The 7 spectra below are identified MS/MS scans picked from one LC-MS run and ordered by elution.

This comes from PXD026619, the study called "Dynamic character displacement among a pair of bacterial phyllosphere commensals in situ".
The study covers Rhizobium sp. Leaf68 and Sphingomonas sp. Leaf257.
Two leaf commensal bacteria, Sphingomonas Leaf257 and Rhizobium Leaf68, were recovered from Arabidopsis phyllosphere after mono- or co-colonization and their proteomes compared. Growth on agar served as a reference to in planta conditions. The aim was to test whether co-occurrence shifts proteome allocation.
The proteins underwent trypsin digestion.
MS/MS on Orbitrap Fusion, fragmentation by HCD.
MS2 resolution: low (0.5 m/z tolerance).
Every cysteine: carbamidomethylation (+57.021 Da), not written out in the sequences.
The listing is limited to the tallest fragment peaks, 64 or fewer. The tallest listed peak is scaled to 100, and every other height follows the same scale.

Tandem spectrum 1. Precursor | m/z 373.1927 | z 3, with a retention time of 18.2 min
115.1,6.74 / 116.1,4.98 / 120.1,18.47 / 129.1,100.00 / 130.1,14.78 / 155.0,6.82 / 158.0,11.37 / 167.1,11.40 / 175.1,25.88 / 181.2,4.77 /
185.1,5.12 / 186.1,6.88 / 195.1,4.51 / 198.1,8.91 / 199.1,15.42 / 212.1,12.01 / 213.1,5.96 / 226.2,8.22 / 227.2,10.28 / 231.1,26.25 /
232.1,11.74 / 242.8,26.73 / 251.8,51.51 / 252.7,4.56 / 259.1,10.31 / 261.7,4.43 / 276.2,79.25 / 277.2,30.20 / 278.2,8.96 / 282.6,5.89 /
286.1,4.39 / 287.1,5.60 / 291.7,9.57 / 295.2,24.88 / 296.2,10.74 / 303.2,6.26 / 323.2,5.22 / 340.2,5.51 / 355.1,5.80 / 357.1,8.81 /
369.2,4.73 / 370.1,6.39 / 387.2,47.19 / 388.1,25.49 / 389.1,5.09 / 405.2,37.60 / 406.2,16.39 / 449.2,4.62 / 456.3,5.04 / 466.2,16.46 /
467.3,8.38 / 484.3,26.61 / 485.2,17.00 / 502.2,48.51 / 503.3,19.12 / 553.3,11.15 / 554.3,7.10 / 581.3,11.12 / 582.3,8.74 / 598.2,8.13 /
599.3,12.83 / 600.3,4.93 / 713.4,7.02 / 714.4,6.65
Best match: EFKPNPETR
Confidence in the match: 0.99
Other contenders: none found
Modifications: none
Fragment annotation: y2 276.2; y4^2 or b4^2 251.8; y4 or b4 502.2; b3-H2O or y3-H2O 387.2; y3 or b3 405.2; b4-H2O^2 or y4-H2O^2 242.8; b4-H2O or y4-H2O 484.3; y1 175.1; imm. F 120.1; b2-H2O or y2-NH3 259.1; y6^2 or b6^2 357.1

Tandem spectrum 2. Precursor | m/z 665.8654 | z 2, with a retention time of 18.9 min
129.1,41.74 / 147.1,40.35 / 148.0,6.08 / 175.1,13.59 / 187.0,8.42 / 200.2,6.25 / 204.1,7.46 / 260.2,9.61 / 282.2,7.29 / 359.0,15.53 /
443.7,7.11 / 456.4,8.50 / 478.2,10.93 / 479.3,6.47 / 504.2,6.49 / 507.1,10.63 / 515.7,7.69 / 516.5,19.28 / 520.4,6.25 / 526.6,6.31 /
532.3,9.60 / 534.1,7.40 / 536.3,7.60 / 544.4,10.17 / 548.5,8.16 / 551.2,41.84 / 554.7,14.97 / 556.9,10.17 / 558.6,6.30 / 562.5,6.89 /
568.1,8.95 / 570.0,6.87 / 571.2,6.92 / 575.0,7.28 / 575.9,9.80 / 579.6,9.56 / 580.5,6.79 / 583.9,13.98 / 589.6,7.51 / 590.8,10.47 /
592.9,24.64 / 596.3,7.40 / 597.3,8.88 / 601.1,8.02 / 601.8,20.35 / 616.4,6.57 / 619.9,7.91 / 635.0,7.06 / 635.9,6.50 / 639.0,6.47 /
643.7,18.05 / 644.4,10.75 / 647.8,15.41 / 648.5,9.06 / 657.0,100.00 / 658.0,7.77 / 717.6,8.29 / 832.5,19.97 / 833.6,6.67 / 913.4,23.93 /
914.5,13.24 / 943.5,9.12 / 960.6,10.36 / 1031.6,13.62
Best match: EGIAKDEAEKIK
Confidence in the match: 0.99
Other contenders: none found
Modifications: none
Fragment annotation: prec-H2O^2 657.0; y1-H2O 129.1; y1 147.1; y7 832.5; y9^2 516.5; y9 1031.6; y8 960.6; y2 260.2; b9 943.5; b6-NH3 597.3; b2 187.0; y6 717.6; b6-H2O 596.3; b3-H2O 282.2; y7 M+1 833.6

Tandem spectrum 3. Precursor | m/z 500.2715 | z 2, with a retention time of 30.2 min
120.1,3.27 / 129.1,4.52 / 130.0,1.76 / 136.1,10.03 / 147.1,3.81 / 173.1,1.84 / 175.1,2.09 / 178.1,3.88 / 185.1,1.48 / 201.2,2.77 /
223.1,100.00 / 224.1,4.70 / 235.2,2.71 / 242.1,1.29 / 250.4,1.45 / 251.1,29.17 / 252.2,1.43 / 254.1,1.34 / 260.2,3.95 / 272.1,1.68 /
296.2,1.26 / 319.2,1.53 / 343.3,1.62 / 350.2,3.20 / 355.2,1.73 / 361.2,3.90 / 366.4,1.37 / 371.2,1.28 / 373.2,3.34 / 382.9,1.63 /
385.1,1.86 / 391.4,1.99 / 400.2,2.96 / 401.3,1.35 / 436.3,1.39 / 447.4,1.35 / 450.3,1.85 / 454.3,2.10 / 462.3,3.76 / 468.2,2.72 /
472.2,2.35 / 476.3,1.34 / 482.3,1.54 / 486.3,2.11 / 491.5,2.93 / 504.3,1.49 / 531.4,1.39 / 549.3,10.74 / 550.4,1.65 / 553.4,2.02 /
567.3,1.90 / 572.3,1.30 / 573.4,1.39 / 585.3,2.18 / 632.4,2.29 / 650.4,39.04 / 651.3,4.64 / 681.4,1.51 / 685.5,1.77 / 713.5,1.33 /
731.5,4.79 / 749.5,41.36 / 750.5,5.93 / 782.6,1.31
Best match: SYVTSTTLK
Confidence in the match: 0.99
Other contenders: none found
Modifications: none
Fragment annotation: a2 223.1; y7 749.5; y6 650.4; b2 251.1; y5 549.3; imm. Y 136.1; y7 M+1 750.5; y7-H2O 731.5; y6 M+1 651.3; y1-H2O 129.1; y2 260.2; y3 361.2; y1 147.1; y4 462.3; b3 350.2; y6-H2O 632.4; y5 M+1 550.4

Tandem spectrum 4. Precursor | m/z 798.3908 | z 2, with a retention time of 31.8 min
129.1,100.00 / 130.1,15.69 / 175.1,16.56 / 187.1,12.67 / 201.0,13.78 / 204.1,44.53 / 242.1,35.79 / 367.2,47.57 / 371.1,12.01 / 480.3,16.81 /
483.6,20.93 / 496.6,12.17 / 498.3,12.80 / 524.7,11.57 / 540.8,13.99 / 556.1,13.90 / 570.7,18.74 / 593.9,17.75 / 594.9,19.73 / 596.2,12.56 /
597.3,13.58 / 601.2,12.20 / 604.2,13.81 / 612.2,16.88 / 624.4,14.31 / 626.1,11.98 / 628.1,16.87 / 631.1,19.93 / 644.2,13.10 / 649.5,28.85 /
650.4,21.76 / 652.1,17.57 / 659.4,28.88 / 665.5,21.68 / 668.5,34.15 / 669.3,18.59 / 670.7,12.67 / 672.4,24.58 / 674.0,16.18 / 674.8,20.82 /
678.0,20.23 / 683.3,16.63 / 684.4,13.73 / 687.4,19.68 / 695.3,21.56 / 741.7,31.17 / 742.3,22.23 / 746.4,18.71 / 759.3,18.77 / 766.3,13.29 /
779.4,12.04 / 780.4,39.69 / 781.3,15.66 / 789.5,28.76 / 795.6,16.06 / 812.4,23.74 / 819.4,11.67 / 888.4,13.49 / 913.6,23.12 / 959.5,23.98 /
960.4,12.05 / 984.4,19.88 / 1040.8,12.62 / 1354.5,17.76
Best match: LKGPSEATGCDIYGK
Confidence in the match: 0.99
Other contenders: none found
Modifications: only the fixed ones
Fragment annotation: y1-H2O 129.1; y3 367.2; y2 204.1; b2 242.1; y14^2 741.7; y12^2 649.5; prec-H2O^2 789.5; y7 812.4; y8 913.6; b7-H2O 665.5; y13^2 678.0; y9 984.4; y13 1354.5; b6 612.2; y4 480.3; b7 683.3; b8-H2O 766.3; y2-NH3 187.1

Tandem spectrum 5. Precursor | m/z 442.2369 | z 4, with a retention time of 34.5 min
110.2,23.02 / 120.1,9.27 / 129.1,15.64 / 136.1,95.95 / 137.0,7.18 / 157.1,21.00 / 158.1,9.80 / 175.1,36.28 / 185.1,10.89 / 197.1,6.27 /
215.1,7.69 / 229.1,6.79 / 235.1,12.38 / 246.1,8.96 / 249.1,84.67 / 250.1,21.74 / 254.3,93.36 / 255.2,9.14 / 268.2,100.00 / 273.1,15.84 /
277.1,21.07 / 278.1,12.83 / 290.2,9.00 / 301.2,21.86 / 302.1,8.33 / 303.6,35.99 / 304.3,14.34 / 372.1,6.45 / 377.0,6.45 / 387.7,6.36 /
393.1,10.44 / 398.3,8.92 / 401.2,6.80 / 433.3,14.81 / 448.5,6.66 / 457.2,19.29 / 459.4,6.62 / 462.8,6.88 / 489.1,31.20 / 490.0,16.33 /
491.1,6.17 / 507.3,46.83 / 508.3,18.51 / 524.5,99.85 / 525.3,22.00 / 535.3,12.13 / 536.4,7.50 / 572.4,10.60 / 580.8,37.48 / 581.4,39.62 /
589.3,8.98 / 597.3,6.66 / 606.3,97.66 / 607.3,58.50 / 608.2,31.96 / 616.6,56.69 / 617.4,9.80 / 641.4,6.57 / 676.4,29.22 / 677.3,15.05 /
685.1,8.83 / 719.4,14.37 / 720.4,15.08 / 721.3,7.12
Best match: HYPHALASGRPVSFAR
Confidence in the match: 0.99
Other contenders: none found
Modifications: none
Fragment annotation: b4^2 268.2; y10^2 524.5; b5 606.3; imm. Y 136.1; y12^2 616.6; y11^2 580.8; y1 175.1; b5^2 303.6; y9^2 489.1; y6 676.4; imm. H 110.2; b2 301.2; y1-H2O 157.1; y13^3 457.2; a2 273.1; y6 M+1 677.3; b6 719.4; b4 535.3; y3 393.1; imm. F 120.1; y5^2 290.2; y2 246.1; b3 398.3; y13^2 685.1; y2-NH3 229.1; y11^3 387.7; y3^2 197.1

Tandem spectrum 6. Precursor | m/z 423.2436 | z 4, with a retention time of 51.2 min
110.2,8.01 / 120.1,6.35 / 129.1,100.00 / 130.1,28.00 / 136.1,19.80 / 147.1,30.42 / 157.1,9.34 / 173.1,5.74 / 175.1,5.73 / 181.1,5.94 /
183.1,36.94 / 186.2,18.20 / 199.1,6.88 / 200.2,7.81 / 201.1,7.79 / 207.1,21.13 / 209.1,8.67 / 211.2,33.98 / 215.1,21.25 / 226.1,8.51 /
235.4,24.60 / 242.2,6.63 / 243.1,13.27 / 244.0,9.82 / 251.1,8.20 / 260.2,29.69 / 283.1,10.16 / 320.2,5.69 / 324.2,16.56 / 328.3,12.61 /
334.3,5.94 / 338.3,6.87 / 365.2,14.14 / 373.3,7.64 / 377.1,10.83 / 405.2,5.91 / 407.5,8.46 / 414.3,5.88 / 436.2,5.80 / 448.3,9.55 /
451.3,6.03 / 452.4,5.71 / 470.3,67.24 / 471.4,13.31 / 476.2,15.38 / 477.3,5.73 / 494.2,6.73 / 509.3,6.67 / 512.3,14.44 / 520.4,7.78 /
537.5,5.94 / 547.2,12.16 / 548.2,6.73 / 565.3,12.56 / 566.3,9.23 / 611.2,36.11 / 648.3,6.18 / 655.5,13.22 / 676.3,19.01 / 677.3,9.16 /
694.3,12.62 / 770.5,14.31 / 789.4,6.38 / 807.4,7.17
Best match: IENLHAEIDGKPILK
Confidence in the match: 0.99
Other contenders: none found
Modifications: none
Fragment annotation: y1-H2O 129.1; y4 470.3; y11^2 or b11^2 611.2; y1 147.1; y2 260.2; a2 215.1; y7 770.5; y4 M+1 471.4; b2 243.1; y6 655.5; y6^2 328.3; imm. H 110.2; y3 373.3; b7 807.4; y2-H2O 242.2

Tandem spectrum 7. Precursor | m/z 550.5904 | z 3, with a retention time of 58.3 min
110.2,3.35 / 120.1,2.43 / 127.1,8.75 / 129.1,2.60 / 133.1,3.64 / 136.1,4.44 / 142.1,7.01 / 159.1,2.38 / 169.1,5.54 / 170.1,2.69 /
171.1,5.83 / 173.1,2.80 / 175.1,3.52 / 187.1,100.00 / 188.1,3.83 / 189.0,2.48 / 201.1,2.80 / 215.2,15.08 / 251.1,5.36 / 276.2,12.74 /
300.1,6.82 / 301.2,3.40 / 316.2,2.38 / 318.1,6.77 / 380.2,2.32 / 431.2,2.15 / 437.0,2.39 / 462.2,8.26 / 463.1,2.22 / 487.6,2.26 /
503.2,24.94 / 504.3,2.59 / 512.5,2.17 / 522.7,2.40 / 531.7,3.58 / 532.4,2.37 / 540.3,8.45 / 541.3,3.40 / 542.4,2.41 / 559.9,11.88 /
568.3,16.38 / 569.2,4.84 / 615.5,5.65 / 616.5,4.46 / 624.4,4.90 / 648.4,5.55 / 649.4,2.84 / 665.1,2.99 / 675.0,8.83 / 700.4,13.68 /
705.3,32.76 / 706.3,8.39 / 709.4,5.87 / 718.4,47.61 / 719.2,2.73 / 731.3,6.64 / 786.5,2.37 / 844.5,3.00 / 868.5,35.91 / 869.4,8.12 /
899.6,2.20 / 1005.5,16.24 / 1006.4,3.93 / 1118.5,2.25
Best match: DVSTELHYGWGETR
Confidence in the match: 0.99
Other contenders: none found
Modifications: none
Fragment annotation: a2 187.1; y12^2 718.4; y7 868.5; y6 705.3; y8^2 503.2; y8 1005.5; b2 215.2; y2 276.2; y9^2 559.9; y11^2 675.0; y6 M+1 706.3; y4 462.2; y7 M+1 869.4; y5 648.4; y10^2 624.4; imm. Y 136.1; y8 M+1 1006.4; y1 175.1; imm. H 110.2; y5 M+1 649.4; imm. W 159.1; b5 532.4; y9 1118.5; y4 M+1 463.1